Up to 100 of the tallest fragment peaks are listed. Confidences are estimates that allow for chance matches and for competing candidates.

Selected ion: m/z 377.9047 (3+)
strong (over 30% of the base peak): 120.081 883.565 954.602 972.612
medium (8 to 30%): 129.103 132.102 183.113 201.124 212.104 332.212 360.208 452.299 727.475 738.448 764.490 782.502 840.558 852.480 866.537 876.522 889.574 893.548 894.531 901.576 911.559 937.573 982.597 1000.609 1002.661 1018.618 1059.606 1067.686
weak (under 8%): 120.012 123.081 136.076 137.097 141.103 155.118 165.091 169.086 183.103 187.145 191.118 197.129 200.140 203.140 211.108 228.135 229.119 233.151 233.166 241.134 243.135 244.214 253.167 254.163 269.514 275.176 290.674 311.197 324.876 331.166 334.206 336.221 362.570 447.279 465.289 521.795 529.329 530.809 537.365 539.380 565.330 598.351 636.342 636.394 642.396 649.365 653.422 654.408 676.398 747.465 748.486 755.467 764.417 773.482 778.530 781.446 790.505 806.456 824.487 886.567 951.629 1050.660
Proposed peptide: EVLRRKFAL, 0.99
PTMs: none
Theoretical neutral mass: 1130.6924 Da
Intensity explained: 32%
Protein: Mitochondrial fission regulator 1-like (MTFR1L, Q9H019)
Location: 274-282
Order not shown by the fragments: none
Annotated peaks: y1 (132.102), y2 (203.140), y6 (790.505), y7(2+) (452.299), y8 (1002.661), b2 (229.119), b5 (654.408), b6 (782.502), b7(2+) (465.289), b8 (1000.609), y6-NH3 (773.482), y7-NH3 (886.567), b2-H2O (211.108), b5-H2O (636.394), b6-H2O (764.490), b7-H2O (911.559), b8-H2O (982.597), a2 (201.124), a8 (972.612), imm F (120.081)

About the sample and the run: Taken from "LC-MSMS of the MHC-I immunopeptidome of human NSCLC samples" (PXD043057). Material from Homo sapiens was analysed. Recorded for this sample: material: lung tumor tissue; clinical group: non-small cell lung carcinoma; extract: MHC class I immunoprecipitation (W6/32), eluted peptides. The peptides under study were measured in the absence of a protease digestion step. The spectra were recorded on orbitrap.